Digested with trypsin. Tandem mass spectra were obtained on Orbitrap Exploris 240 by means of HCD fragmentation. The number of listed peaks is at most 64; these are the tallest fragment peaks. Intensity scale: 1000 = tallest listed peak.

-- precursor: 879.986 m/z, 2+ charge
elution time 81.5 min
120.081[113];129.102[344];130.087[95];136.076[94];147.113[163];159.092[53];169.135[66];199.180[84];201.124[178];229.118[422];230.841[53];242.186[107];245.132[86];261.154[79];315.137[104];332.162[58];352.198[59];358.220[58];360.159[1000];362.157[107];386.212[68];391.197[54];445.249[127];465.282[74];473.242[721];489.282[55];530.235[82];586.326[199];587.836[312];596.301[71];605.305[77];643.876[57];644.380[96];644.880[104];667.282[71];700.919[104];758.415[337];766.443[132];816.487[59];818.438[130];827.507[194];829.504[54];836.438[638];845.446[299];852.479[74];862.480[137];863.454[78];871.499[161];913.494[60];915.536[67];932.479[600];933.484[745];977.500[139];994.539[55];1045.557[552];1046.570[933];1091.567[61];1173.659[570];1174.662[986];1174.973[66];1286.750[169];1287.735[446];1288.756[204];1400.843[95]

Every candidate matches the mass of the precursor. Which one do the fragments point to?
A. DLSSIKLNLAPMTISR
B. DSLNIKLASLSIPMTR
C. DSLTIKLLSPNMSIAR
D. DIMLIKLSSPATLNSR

D

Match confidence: probable
Interpreted peaks: 201.12 -> a2+; 229.12 -> b2+; 332.16 -> a3+; 360.16 -> b3+; 445.25 -> a4+; 473.24 -> b4+; 489.28 -> y4+; 586.33 -> b5+; 643.88 -> y12++; 758.42 -> y7+; 827.51 -> b7+; 845.45 -> y8+; 932.48 -> y9+; 1045.56 -> y10+; 1173.66 -> y11+; 1286.75 -> y12+